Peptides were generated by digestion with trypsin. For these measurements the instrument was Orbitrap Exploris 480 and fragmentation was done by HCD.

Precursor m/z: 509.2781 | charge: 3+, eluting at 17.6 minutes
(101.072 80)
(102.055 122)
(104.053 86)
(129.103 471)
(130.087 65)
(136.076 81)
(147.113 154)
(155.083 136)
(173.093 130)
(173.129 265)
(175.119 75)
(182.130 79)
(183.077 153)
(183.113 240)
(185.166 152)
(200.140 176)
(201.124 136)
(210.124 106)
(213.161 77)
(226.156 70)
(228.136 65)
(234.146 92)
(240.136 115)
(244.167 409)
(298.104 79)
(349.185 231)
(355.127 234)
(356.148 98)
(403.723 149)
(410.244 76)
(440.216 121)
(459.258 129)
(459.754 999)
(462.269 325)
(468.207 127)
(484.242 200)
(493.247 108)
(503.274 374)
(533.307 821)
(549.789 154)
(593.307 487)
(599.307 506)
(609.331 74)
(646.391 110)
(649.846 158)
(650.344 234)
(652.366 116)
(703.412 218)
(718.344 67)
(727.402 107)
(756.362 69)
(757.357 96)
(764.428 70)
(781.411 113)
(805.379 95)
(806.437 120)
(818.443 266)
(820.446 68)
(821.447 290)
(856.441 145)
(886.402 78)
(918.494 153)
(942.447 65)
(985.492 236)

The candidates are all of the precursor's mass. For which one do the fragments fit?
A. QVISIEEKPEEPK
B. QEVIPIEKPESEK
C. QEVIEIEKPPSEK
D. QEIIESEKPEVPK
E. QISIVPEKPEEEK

A fits best. Tally of matched b and y ions: 11 for A, 1 for B, 2 for C, 2 for D and 3 for E.

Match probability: 99%
Fragment matches:
599.307	y5
593.307	y10(2+)
129.103	y1-18
244.167	y2
503.274	p-18(3+)
985.492	y8
650.344	y11(2+) isotope
484.242	y4-18
200.140	a2
649.846	y11(2+)
549.789	y9(2+)
147.113	y1
856.441	y7
102.055	imm(E)
652.366	b6-18
781.411	b7-18
493.247	y8(2+)
727.402	y6
210.124	b2-18
356.148	int(PEE)
101.072	a1
410.244	b4-18
226.156	y2-18
130.087	y1-17
228.136	b2
Probably co-isolated: EADGLALSSR, 2+, precursor 509.76. Ions: y1 175.119, y3 349.185, y4 462.269, y5 533.307, y6 646.391, y7 703.412, y8 818.443